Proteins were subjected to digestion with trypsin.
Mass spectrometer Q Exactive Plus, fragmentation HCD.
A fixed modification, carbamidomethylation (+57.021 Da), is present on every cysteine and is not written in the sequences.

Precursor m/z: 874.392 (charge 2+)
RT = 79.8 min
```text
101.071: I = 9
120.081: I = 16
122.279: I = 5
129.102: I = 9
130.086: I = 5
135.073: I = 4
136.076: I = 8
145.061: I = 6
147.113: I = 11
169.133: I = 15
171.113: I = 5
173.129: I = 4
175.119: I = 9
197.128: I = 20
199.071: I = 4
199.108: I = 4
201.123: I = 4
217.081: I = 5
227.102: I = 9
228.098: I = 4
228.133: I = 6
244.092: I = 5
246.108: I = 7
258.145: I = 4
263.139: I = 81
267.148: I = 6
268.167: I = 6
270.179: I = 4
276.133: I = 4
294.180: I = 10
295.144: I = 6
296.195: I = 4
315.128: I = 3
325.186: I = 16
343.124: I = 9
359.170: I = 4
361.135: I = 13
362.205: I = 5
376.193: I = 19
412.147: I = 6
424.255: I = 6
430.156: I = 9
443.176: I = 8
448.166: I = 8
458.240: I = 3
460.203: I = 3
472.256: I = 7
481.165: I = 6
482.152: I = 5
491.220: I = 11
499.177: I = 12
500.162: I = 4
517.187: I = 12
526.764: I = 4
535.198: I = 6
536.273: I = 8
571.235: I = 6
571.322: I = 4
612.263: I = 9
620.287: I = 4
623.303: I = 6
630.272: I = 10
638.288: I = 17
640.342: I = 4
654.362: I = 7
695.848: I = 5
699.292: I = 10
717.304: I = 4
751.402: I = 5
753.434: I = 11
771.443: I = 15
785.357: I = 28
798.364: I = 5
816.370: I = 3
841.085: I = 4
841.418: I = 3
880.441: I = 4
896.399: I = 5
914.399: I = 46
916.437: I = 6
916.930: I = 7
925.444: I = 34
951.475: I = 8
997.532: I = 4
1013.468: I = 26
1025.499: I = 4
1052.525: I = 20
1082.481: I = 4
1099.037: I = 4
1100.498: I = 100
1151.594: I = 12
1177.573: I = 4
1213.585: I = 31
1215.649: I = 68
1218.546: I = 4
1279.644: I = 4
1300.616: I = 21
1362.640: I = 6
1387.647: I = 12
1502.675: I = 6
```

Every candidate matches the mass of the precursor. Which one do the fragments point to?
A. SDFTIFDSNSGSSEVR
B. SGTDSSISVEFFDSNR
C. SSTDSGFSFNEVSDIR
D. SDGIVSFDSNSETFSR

B. b and y ion matches: 1 for A, 17 for B, 3 for C and 1 for D.

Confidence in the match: 99%
Interpreted peaks: imm F (120.081), b2 (145.061), internal SI-CO (173.129), y1 (175.119), internal TD-H2O (199.071), internal SI (201.123), internal TD (217.081), b3-H2O (228.098), b3 (246.108), internal FF-CO (267.148), internal FF (295.144), b4-H2O (343.124), y3-NH3 (359.170), b4 (361.135), y3 (376.193), b5-H2O (430.156), b5 (448.166), y4 (491.220), b6-H2O (517.187), b6 (535.198), b7-H2O (630.272), y5 (638.288), b8-H2O (717.304), y6 (785.357), b9-H2O (816.370), y7 (914.399), y8 (1013.468), y9-H2O (1082.481), y9 (1100.498), y10 (1213.585), y11 (1300.616), y12 (1387.647), y13 (1502.675)